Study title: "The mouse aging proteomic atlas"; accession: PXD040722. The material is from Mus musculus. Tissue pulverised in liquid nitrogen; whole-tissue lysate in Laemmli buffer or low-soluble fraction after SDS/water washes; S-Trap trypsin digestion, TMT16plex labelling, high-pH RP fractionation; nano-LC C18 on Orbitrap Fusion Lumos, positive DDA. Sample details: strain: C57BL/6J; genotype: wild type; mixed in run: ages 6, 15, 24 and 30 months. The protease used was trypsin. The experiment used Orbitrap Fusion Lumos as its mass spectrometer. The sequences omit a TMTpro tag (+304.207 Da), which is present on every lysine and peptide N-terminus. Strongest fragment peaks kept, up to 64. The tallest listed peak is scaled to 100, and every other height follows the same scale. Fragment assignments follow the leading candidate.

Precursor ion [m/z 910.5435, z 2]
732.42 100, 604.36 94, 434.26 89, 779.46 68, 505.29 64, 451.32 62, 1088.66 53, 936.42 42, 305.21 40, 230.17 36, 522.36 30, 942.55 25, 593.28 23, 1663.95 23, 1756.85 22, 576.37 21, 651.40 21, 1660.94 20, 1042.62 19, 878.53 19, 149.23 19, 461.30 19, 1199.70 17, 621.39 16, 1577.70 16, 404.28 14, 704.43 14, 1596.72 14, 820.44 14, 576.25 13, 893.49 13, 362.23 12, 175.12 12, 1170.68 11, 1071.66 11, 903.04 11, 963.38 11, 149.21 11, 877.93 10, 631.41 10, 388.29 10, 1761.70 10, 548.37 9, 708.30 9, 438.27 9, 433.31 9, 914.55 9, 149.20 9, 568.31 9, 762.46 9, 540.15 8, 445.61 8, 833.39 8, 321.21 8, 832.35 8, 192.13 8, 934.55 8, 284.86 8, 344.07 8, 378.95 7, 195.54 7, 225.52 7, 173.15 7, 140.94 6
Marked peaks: 305.21 intact tag, 433.31 y1-H2O+, 434.26 b1+, 438.27 int VQPL, 451.32 y1+, 505.29 b2+, 522.36 y2+, 576.37 a3+, 604.36 b3+, 651.40 y3+, 704.43 y4-H2O+, 732.42 b4+, 779.46 y5+, 878.53 y6+, 942.55 b6+, 1088.66 y8+, 1199.70 y9-NH3+
Sequence: EAVQPLVGAEAK
Confidence: very high, 99%
Not ruled out: none in contention
PTMs: only the fixed ones; Chemical formula: C69[13C]14H140N16[15N]4O24; Mass error: +1.3 ppm; Explained intensity: 55%; Bonds covered: 9 of 11; Protein: Solute carrier family 38 member 10 (Slc38a10, Q5I012); Protein positions: 907-918; Order taken from the database: P5-L6, G8-A9